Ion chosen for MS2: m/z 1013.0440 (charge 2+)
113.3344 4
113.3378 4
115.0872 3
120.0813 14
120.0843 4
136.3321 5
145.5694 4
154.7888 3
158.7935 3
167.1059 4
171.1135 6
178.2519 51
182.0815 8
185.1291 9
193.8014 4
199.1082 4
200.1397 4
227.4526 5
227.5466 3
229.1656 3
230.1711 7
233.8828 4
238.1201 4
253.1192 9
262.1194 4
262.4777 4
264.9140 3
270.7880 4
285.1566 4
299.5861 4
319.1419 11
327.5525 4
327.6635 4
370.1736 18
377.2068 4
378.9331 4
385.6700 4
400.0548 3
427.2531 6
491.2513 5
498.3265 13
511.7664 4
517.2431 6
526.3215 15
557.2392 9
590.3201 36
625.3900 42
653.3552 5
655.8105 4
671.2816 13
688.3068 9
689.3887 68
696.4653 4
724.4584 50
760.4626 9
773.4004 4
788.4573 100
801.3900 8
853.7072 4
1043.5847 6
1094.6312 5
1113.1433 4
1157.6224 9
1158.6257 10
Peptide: (tmt)-M(ox)NVVVPTGNFGNILAAY (confidence 99%)
PTMs: a TMT 6/10/11-plex tag on the N-terminus and oxidation on M1
Molecular formula: C89[13C]4H146N21[15N]O26S
Cleavages seen: 9 of 16
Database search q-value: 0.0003
Source protein: Threonine synthase (Dhaf_3053, B8G015)
Species: Desulfitobacterium hafniense
Precursor neutral mass: 2024.073 Da
Order not fixed by the main ion series: P6-G8, F10-A15
Peaks accounted for:
120.08	Imm-F
182.08	y1
230.17	cleaved tag
253.12	y2
285.16	internal-GNI
319.14	internal-GNF
370.17	internal-PTGN
377.21	b1
427.25	b2-CH4SO
491.25	b2
517.24	internal-PTGNF
526.32	b3-CH4SO
590.32	b3
625.39	b4-CH4SO
689.39	b4
724.46	b5-CH4SO
760.46	a5
788.46	b5
1043.58	b8
1157.62	b9
1158.63	b9 M+1

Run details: Derived from Desulfitobacterium hafniense DCB-2. Recorded for this sample: strain: DCB-2; material: cells; extract: OFF-Gel peptide fraction; fraction: 05. For digestion, trypsin was used. The fragmentation method was HCD, and the measurements were made on Orbitrap Fusion Lumos.